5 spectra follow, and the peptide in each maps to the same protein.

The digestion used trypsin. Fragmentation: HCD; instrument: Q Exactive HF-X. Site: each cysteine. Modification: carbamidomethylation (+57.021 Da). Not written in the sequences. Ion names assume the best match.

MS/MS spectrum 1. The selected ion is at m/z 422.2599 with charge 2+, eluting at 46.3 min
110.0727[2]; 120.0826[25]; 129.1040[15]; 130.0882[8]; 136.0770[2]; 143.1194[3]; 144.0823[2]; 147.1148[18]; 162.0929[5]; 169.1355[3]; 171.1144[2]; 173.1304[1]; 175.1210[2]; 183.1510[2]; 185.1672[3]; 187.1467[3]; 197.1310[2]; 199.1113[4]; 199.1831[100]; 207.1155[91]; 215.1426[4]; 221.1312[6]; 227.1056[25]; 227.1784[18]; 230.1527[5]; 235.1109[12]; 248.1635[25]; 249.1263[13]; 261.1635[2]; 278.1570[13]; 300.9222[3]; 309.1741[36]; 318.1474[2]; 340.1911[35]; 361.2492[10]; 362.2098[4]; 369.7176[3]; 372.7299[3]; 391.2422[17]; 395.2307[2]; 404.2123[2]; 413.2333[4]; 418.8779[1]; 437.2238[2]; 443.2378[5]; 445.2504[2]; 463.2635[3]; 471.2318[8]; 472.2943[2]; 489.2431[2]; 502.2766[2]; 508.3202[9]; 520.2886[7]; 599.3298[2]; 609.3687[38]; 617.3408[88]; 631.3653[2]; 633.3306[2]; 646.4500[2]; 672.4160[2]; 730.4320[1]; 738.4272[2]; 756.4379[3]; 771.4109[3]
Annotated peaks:
mz,ion
147.1148,y1 +K
278.1570,y2 +M
391.2422,y3 +I
520.2886,y4 +E
617.3408,y5 +P
309.1741,y5²⁺
730.4320,y6 +I
227.1784,b2 +LI
129.1040,y1-H2O
130.0882,y1-NH3
502.2766,y4-H2O
599.3298,y5-H2O
199.1831,a2
199.1113,internal PE-CO
227.1056,internal PE
340.1911,internal IPE
471.2318,internal PEIM
Best match: LIPEIMK - 0.95
Probable second peptide in the scan: SFTFITK/2 at m/z 422.24, with b2 235.1109, y2 248.1635, y3 361.2492, y4 508.3202, y5 609.3687, y6 756.4379

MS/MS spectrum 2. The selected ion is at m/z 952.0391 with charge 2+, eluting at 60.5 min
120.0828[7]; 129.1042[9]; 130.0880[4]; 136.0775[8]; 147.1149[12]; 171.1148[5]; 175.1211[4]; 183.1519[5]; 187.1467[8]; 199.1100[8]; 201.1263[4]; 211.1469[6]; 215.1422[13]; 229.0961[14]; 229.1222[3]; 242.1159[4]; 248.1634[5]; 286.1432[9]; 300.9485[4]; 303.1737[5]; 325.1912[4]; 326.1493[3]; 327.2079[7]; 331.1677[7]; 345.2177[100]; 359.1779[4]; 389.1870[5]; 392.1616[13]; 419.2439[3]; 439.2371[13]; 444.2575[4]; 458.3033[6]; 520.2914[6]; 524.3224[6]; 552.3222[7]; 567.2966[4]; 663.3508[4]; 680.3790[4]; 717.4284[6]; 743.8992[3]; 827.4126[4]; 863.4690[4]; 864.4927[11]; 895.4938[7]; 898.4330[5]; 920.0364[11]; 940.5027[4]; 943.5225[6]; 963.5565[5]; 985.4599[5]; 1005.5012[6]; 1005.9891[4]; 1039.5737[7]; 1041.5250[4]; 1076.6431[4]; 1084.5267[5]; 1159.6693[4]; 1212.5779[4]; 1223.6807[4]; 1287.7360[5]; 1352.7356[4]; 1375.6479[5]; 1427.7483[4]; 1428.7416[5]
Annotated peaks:
mz,ion
147.1149,y1 +K
248.1634,y2 +T
345.2177,y3 +P
458.3033,y4 +I
717.4284,y7 +SAT
864.4927,y8 +F
963.5565,y9 +V
1076.6431,y10 +L
1223.6807,y11 +M[Oxidation]
895.4938,y16²⁺
211.1469,b2 +LP
325.1912,b3 +N
439.2371,b4 +N
552.3222,b5 +L
680.3790,b6 +Q
827.4126,b7 +M[Oxidation]
940.5027,b8 +L
1039.5737,b9 +V
129.1042,y1-H2O
130.0880,y1-NH3
327.2079,y3-H2O
663.3508,b6-NH3
1427.7483,b13-H2O
1428.7416,b13-NH3
183.1519,a2
524.3224,a5
920.0364,precursor-CH4SO²⁺
943.5225,precursor-NH3²⁺
171.1148,internal PT-CO
187.1467,internal TI-CO
199.1100,internal PT
215.1422,internal TI
229.0961,internal NN
326.1493,internal PNN
389.1870,internal LQM[Oxidation]
567.2966,internal PNNLQ
120.0828,immonium F
Best match: LPNNLQM[Oxidation]LVFSATIPTK - 0.99

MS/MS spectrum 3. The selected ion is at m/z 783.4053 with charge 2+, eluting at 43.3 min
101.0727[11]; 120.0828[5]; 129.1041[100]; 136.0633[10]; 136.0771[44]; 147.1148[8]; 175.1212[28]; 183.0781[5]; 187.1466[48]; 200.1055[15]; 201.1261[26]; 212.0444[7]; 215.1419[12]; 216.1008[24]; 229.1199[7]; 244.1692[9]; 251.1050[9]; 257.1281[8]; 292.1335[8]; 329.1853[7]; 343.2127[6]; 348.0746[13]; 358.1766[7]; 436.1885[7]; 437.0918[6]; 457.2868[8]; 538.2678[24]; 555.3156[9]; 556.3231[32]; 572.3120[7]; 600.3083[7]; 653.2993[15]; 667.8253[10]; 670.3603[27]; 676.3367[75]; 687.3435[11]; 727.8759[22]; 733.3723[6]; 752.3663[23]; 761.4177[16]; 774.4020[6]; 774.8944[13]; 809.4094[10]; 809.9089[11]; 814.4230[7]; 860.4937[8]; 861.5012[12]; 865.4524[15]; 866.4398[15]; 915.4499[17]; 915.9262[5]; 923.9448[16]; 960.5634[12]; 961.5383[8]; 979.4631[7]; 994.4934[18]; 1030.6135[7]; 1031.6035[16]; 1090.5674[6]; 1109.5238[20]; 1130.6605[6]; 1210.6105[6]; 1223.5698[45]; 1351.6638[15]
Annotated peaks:
mz,ion
175.1212,y1 +R
538.2678,y4 +TFD
653.2993,y5 +D
752.3663,y6 +V
865.4524,y7 +I
994.4934,y8 +E
1109.5238,y9 +D
1223.5698,y10 +N
1351.6638,y11 +K
676.3367,y11²⁺
215.1419,b2 +TI
457.2868,b4 +KN
572.3120,b5 +D
667.8253,y11-NH3²⁺
687.3435,b12-H2O²⁺
187.1466,a2
774.4020,precursor-H2O²⁺
774.8944,precursor-NH3²⁺
358.1766,internal KND
120.0828,immonium F
Best match: TIKNDEIVDTFDR - 0.99

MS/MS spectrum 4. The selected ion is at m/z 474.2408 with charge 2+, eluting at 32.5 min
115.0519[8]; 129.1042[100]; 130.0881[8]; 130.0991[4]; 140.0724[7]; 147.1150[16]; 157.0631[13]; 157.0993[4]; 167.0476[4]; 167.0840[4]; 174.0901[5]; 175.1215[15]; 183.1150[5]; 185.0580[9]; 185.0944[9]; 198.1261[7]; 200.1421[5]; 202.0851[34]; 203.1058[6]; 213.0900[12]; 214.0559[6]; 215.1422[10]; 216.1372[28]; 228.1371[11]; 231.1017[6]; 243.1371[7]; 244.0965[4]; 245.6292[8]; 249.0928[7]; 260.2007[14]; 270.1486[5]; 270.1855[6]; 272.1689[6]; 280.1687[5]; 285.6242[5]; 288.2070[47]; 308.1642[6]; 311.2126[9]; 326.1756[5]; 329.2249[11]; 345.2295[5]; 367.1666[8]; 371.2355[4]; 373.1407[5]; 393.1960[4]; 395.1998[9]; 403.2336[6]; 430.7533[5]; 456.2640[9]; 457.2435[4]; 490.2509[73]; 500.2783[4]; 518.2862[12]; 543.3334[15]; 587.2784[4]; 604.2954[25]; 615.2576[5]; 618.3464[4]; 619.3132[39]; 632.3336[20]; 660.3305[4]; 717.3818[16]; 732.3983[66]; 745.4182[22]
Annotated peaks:
mz,ion
175.1215,y1 +R
393.1960,y3 +SM
490.2509,y4 +P
245.6292,y4²⁺
604.2954,y5 +N
717.3818,y6 +L
231.1017,b2 +ET
213.0900,b2-H2O
326.1756,b3-H2O
203.1058,a2
Best match: ETLNPSMR - 0.99

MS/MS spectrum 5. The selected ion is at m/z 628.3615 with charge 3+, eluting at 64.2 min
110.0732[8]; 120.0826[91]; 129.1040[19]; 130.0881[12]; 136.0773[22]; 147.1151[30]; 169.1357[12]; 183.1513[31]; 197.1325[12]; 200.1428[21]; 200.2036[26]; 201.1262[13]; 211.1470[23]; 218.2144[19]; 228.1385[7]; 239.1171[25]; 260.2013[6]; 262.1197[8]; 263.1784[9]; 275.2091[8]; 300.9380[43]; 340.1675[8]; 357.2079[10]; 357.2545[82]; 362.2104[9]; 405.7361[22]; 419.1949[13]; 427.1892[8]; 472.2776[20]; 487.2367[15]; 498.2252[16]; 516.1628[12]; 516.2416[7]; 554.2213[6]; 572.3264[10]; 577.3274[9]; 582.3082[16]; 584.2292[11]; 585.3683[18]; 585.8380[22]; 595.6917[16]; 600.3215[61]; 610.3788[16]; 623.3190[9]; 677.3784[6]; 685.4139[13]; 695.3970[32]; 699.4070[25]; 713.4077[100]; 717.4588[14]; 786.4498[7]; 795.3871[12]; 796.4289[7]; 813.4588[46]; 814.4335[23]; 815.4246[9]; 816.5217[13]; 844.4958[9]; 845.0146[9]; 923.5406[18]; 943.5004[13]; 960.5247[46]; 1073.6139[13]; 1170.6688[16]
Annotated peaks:
mz,ion
147.1151,y1 +K
260.2013,y2 +L
357.2545,y3 +P
585.3683,y5 +ID
699.4070,y6 +N
813.4588,y7 +N
960.5247,y8 +F
1073.6139,y9 +L
1170.6688,y10 +P
585.8380,y10²⁺
239.1171,b2 +TH
340.1675,b3 +T
487.2367,b4 +F
600.3215,b5 +L
713.4077,b6 +L
357.2079,b6²⁺
405.7361,b7²⁺ +P
923.5406,b8 +L
129.1040,y1-H2O
130.0881,y1-NH3
796.4289,y7-NH3
943.5004,y8-NH3
577.3274,y10-NH3²⁺
582.3082,b5-H2O
695.3970,b6-H2O
572.3264,a5
685.4139,a6
183.1513,internal LP-CO
200.1428,internal NI-CO
211.1470,internal LP
228.1385,internal NI
262.1197,internal FN
362.2104,internal TFL
110.0732,immonium H
120.0826,immonium F
Best match: THTFLLPLFNNIDPLK - 0.99

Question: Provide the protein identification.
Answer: DEAD-box ATP-dependent RNA helicase CshB (cshB, A0AAW9K4T5, Carnobacterium maltaromaticum).

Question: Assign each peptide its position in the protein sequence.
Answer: LIPEIMK (33-39), THTFLLPLFNNIDPLK (54-69), LPNNLQMLVFSATIPTK (176-192), TIKNDEIVDTFDR (370-382), ETLNPSMR (394-401).

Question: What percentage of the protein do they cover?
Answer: 61 of 449 amino acid residues (14%).